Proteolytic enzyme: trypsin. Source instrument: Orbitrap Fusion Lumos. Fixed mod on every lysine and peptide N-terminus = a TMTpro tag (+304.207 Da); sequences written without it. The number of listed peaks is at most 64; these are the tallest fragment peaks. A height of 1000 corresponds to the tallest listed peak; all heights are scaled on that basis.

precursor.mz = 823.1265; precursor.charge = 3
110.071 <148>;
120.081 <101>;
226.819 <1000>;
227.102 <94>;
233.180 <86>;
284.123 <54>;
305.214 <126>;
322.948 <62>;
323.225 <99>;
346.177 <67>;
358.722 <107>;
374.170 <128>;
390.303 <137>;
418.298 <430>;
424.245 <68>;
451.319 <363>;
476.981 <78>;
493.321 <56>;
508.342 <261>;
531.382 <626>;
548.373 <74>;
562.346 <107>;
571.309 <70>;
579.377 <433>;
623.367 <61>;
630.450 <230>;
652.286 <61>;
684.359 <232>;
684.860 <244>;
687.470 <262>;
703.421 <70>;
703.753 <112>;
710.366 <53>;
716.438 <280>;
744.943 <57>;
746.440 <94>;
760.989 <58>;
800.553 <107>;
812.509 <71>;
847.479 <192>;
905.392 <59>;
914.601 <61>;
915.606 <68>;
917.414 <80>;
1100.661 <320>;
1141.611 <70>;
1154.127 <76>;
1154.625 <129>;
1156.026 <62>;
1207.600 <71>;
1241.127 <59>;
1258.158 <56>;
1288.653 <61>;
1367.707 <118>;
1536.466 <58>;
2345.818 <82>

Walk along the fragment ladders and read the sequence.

For precursor m/z 823.1265 and charge 3+: neutral mass 2466.358 Da.

Stepping through the y ions from the C-terminus, beginning from water plus a proton (19.018):
y1 451.319: +432.301 = K(+304.21)
y2 579.377: +128.058 = Q
y3 716.438: +137.061 = H
y4 847.479: +131.041 = M
y6 1141.611: +294.132 = possibly F + F
y8 1367.707: +226.096 = a gap that could be E + P
From the end of the y ladder to the whole peptide (MH+): 1099.66 = a stretch of undetermined residues

b ladder (N-terminus first), start = proton (1.007):
b1 418.298: +417.291 = L/I with the terminal +304.21
b2 531.382: +113.084 = L/I
b3 630.450: +99.068 = V
b4 687.470: +57.020 = G
b5 800.553: +113.083 = L/I
b6 914.601: +114.048 = N
b 1100.661: +186.060 = a gap that could be W, or A + D, or E + G

Putting the steps together: LLVGLN<186.060><226.096><294.132>MHQK. This is not a full sequence. I and L are not distinguished.

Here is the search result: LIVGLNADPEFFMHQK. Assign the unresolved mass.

Gap 186.060 -> AD (186.064)
Gap 226.096 -> PE (226.095)
Gap 294.132 -> FF (294.137)
Total: 2466.359 Da calculated, 2466.358 Da from the precursor.

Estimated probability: 99%
Assigned peaks: 451.319 -> y_1, 579.377 -> y_2, 716.438 -> y_3, 358.722 -> y_3^2, 847.479 -> y_4, 424.245 -> y_4^2, 1141.611 -> y_6, 571.309 -> y_6^2, 1367.707 -> y_8, 684.359 -> y_8^2, 418.298 -> b_1, 531.382 -> b_2, 630.450 -> b_3, 687.470 -> b_4, 800.553 -> b_5, 914.601 -> b_6, 1100.661 -> b_8, 562.346 -> y_2-17, 390.303 -> a_1, 227.102 -> internal PE, 284.123 -> internal ADP, 374.170 -> internal PEF, 110.071 -> immonium H, 120.081 -> immonium F, 305.214 -> tag ion, 684.860 -> y_8^2 iso1, 915.606 -> b_6 iso1